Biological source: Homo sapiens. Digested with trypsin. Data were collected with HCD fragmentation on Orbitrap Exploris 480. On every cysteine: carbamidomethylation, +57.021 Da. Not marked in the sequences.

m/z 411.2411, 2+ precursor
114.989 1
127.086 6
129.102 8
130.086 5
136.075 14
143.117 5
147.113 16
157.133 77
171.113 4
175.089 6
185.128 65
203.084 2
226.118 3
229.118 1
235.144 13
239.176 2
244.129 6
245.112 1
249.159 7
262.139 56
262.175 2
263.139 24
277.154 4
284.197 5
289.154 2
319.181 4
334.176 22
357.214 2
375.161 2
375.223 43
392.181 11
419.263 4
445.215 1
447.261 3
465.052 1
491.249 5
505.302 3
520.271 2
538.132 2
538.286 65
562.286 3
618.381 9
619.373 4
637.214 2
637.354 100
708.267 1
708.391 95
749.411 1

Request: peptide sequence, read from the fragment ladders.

Neutral mass 820.468 Da (precursor m/z 411.2411, 2+).

Starting from water plus a proton (19.018), the y series reads from the C-terminus:
y1 147.113: +128.095 = K
y2 262.139: +115.026 = D
y3 375.223: +113.084 = L/I
y4 538.286: +163.063 = Y
y5 637.354: +99.068 = V
y6 708.391: +71.037 = A
From the last y ion to the intact peptide (MH+): 113.08 = L/I

b series from the N-terminal end, starting value H+ (1.007):
b2 185.128: +184.121 = a mass that would fit A + L/I
b3 284.197: +99.069 = V
b4 447.261: +163.064 = Y
From the last b ion to the whole peptide (MH+, less water): 356.20 = residues left unassigned

The match is the peptide LAVYIDK. Its calculated mass is 820.469 Da. Caveat: nothing in these steps tells L from I.

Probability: 99%
Explained peaks:
m/z 147.113: y1 +K
m/z 262.139: y2 +D
m/z 375.223: y3 +I
m/z 538.286: y4 +Y
m/z 637.354: y5 +V
m/z 319.181: y5^2
m/z 708.391: y6 +A
m/z 185.128: b2 +LA
m/z 284.197: b3 +V
m/z 447.261: b4 +Y
m/z 129.102: y1-18
m/z 130.086: y1-17
m/z 244.129: y2-18
m/z 245.112: y2-17
m/z 357.214: y3-18
m/z 520.271: y4-18
m/z 157.133: a2
m/z 419.263: a4
m/z 143.117: int(AV-28)
m/z 171.113: int(AV)
m/z 229.118: int(ID)
m/z 235.144: int(VY-28)
m/z 249.159: int(YI-28)
m/z 263.139: int(VY)
m/z 277.154: int(YI)
m/z 334.176: int(AVY)
m/z 392.181: int(YID)
m/z 491.249: int(VYID)
m/z 136.075: imm(Y)